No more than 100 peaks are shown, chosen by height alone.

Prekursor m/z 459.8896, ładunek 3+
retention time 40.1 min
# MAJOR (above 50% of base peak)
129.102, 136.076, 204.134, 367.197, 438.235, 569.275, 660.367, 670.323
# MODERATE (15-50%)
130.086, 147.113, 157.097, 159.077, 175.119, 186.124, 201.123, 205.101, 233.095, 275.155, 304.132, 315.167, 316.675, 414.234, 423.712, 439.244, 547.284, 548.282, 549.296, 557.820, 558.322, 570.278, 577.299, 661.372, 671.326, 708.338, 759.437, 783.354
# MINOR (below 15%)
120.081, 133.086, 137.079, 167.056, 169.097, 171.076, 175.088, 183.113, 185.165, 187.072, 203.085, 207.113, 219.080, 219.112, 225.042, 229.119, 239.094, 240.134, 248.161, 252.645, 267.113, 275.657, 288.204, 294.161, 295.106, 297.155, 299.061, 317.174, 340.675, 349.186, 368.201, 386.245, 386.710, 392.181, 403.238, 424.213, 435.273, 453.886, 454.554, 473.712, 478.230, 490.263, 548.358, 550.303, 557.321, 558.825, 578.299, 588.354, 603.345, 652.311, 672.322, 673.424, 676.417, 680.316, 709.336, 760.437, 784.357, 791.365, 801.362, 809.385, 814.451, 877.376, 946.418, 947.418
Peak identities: 147.11 is y1+, 204.13 is y2+, 367.20 is y3+, 438.24 is y4+, 569.28 is y5+, 670.32 is y6+, 801.36 is y7+, 186.12 is b2+, 315.17 is b3+, 414.23 is b4+, 577.30 is b5+, 708.34 is b6+, 809.39 is b7+, 129.10 is y1-H2O+, 130.09 is y1-NH3+, 349.19 is y3-H2O+, 652.31 is y6-H2O+, 783.35 is y7-H2O+, 392.18 is y7-H2O++, 946.42 is y8-H2O+, 473.71 is y8-H2O++, 169.10 is b2-NH3+, 297.16 is b3-H2O+, 453.89 is precursor-H2O+++, 201.12 is internal EV-CO, 203.09 is internal MA, 205.10 is internal MT-CO, 229.12 is internal EV, 233.10 is internal MT, 304.13 is internal TMA, 136.08 is Imm-Y, 137.08 is Imm-Y isotope, 368.20 is y3+ isotope, 570.28 is y5+ isotope, 578.30 is b5+ isotope, 671.33 is y6+ isotope, 709.34 is b6+ isotope, 784.36 is y7-H2O+ isotope, 947.42 is y8-H2O+ isotope
Candidates:
* GKEVYMTMAYGK [0.99]
Modifications: none
Calculated mass: 1376.6468 Da
Explained intensity: 57%
Source protein: UDP-N-acetylglucosamine transferase subunit ALG13 (ALG13, Q9NP73)
Location: 595-606
Organism: Homo sapiens
Measured neutral mass: 1376.647 Da
Order not fixed by the main ion series: G1-K2

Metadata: The specimen is from Homo sapiens. Protein cleavage by trypsin. Fragmentation mode: HCD.